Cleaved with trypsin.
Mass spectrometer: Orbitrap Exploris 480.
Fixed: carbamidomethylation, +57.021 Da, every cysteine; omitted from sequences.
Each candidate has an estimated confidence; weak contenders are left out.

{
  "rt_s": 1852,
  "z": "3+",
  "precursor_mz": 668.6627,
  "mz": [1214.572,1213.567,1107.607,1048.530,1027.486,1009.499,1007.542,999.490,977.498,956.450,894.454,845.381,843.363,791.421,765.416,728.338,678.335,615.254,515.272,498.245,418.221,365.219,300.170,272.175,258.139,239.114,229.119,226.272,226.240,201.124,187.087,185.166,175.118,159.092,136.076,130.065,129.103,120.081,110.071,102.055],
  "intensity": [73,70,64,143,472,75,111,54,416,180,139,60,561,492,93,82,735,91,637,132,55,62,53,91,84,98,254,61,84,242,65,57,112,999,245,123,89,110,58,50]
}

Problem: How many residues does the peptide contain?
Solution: Peptide length = 17 residues.

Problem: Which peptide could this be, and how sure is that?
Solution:
1. THGFDGLDLAWLYPGWR | 99%

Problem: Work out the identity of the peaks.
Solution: immonium H = 110.071 | immonium F = 120.081 | immonium Y = 136.076 | immonium W = 159.092 | y1 = 175.118 | internal-LD-CO = 201.124 | internal-LD = 229.119 | b2 = 239.114 | y4 2+ = 258.139 | internal-WL-CO = 272.175 | internal-WL = 300.170 | y3 = 418.221 | y4-NH3 = 498.245 | y4 = 515.272 | b6 = 615.254 | y5 = 678.335 | b7 = 728.338 | y6 = 791.421 | b8 = 843.363 | b9 = 956.450 | y7 = 977.498 | a10 = 999.490 | b10 = 1027.486 | y8 = 1048.530 | b11 = 1213.567 | b11 isotope = 1214.572

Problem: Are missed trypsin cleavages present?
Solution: Missed sites: 0.

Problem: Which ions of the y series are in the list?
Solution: y1, y3, y4, y5, y6, y7 and y8.

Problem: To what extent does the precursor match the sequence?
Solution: Since the calculated m/z is 668.6636, the error works out to -1.4 ppm.